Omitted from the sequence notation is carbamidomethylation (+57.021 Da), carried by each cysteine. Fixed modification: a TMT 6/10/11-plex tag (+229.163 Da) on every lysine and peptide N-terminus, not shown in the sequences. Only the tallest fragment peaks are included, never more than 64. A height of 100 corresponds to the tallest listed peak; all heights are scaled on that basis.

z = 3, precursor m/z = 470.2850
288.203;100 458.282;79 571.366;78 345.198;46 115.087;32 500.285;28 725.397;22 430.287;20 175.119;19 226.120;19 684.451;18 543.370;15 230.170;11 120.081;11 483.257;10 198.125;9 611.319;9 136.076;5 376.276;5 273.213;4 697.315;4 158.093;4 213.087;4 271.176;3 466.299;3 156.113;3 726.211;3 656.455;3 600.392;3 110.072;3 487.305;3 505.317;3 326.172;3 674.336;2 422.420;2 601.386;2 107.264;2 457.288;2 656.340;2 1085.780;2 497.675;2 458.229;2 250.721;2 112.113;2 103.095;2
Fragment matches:
175.12	y1 +R
288.20	y2 +L
500.29	y4 +PD
725.40	y6 +PQ
345.20	b1 +D
458.28	b2 +L
571.37	b3 +L
684.45	b4 +L
158.09	y1-NH3
271.18	y2-NH3
483.26	y4-NH3
611.32	y5-NH3
430.29	a2
543.37	a3
656.46	a4
198.13	int(PQ-CO)
213.09	int(PD)
226.12	int(PQ)
326.17	int(PDL)
230.17	intact tag
Best match: DLLLPQPDLR
Conf.: almost certain, 99%
Elemental formula: C61[13C]4H110N15[15N]O18; Calculated monoisotopic mass: 1407.8289 Da; Matched intensity: 82%; Backbone bonds with an ion: 7 of 9; Precursor neutral mass: 1407.833 Da

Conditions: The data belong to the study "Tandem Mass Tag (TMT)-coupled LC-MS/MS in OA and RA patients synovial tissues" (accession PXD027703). The specimen is from Homo sapiens. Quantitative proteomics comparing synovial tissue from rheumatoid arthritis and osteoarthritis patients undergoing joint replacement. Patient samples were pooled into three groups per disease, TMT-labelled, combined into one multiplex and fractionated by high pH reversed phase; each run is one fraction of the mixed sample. Conditions of this sample: run type: fraction series; material: synovial tissue; mixed groups: rheumatoid arthritis pools and osteoarthritis pools; extract: high pH reversed-phase peptide fraction. The proteins had been digested by trypsin. Data were collected with HCD fragmentation on Q Exactive.